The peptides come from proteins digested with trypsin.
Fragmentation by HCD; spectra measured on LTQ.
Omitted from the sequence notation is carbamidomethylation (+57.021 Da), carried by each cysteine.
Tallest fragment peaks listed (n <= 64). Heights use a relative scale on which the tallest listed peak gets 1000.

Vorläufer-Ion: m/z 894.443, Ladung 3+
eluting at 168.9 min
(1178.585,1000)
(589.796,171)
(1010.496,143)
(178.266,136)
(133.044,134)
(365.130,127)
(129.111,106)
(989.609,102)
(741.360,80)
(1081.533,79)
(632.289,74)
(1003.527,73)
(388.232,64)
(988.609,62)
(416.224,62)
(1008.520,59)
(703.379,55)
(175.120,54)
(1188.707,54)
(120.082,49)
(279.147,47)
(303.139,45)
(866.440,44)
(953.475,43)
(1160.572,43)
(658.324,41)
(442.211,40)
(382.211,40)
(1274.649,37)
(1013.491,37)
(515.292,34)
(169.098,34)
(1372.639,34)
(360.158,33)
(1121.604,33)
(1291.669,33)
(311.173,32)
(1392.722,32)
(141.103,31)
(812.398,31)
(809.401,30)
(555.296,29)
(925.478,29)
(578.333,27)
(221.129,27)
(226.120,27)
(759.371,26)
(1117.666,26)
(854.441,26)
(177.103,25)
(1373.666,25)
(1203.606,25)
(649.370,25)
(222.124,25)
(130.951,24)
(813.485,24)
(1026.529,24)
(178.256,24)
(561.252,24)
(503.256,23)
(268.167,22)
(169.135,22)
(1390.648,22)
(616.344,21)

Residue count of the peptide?
Its length is 25 residues.

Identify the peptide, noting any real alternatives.
GFCPVAPNVAFETIPAGSYSLDNVR
Probability: 99%

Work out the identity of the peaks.
120.082  imm. F
133.044  imm. C(cam)
141.103  int. AP-28
169.098  int. AP
175.120  y1
177.103  a2
226.120  int. PAG
268.167  int. PVA
311.173  int. PNV
365.130  b3
382.211  int. VAPN
388.232  y3
503.256  y4
561.252  b5
578.333  int. PVAPNV
589.796  y11^2
616.344  y5
632.289  b6
658.324  int. PNVAFE
703.379  y6
866.440  y7
953.475  y8
1010.496  y9
1013.491  b10
1081.533  y10
1160.572  b11
1178.585  y11
1274.649  y12-17
1291.669  y12
1372.639  b13-18
1390.648  b13
1392.722  y13

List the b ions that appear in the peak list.
b3, b5, b6, b10, b11 and b13.

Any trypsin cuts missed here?
Missed sites: 0.

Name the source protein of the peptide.
non-specific serine/threonine protein kinase (RHE_PE00133, Q2K0C5), residues 622 to 646.

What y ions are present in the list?
y1, y3, y4, y5, y6, y7, y8, y9, y10, y11, y12 and y13.